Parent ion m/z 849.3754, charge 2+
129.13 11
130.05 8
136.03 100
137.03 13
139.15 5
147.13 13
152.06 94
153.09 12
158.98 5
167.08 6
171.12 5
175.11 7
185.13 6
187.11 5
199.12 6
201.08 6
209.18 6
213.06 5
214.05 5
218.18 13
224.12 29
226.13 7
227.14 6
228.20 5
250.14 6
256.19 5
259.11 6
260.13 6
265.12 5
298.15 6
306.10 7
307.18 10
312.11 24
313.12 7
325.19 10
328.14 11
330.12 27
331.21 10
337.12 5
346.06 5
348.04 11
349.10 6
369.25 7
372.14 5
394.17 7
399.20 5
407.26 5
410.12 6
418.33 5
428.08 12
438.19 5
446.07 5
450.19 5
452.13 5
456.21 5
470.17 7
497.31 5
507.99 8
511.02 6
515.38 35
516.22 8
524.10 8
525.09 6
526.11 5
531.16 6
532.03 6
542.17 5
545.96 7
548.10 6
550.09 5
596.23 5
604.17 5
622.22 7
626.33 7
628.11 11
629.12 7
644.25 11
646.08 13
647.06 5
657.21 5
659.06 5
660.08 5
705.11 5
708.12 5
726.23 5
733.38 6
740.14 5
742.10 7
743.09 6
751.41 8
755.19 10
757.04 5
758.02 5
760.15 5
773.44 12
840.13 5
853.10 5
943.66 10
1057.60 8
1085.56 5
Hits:
#1 S[Phospho]PGTSMNGLEEPSIAK - tentative, 55%
#2 SPGTS[Phospho]MNGLEEPSIAK - doubtful, 25%
#3 SPGT[Phospho]SMNGLEEPSIAK - doubtful, 15%
These differ only in where the modification sits.
Protein: [F-actin]-monooxygenase MICAL3 (Mical3, Q8CJ19); Organism: Mus musculus
Assignments under the best match: y1 147.13, y2 218.18, y3 331.21, y4 418.33, y5 515.38, y6 644.25, y7 773.44, y9 943.66, y10 1057.60, b2 265.12, b7 755.19, y1-H2O 129.13, y5-H2O 497.31, y6-H2O 626.33, b2-H3PO4 167.08, b3-H3PO4 224.12, b4-H3PO4 325.19, b7-H3PO4 657.21, b11-H3PO4 1085.56, y5 isotope 516.22

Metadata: Species of origin: Mus musculus. The peptides were measured on Orbitrap Fusion Lumos. Fragment masses are of low resolution, good to about 0.5 m/z.